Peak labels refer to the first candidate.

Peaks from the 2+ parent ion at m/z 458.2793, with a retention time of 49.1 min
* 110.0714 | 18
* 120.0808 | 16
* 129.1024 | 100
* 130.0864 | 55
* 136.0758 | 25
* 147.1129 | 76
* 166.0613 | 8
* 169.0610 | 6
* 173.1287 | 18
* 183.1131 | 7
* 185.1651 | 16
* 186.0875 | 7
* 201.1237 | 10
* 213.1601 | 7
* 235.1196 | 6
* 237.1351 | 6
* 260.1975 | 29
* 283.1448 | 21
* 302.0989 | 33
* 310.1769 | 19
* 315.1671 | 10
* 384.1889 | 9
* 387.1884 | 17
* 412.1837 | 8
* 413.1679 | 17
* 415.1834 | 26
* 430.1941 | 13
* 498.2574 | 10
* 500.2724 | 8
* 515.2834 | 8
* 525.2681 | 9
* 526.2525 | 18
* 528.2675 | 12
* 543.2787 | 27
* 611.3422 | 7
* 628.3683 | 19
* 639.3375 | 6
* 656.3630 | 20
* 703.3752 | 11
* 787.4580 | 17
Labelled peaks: y1 = 147.1129; y2 = 260.1975; y7 = 787.4580; b3 = 315.1671; b4 = 430.1941; b5 = 543.2787; b6 = 656.3630; y1-H2O = 129.1024; y1-NH3 = 130.0864; b4-H2O = 412.1837; b4-NH3 = 413.1679; b5-H2O = 525.2681; b5-NH3 = 526.2525; b6-NH3 = 639.3375; a5 = 515.2834; a6 = 628.3683; GED internal = 302.0989; GEDL internal = 415.1834
Assignment: KGEDLIIK [0.99]
Molecular formula: C41H74N10O13
Theoretical neutral mass: 914.5437 Da
Error: +0.4 ppm
Cleavages seen: 6 of 7
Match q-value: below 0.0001
Source protein: GTPase Obg (obg, Q8RHS8)
Precursor neutral mass: 914.544 Da
Residues whose order the peaks leave open: G2-E3

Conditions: The sample is from Fusobacterium nucleatum subsp. nucleatum ATCC 23726. Recorded for this sample: strain: ATCC 23726; material: cells; genome: NZ_CP028109.1. Protein digestion was performed with trypsin. Instrument and fragmentation method: Orbitrap Fusion, HCD.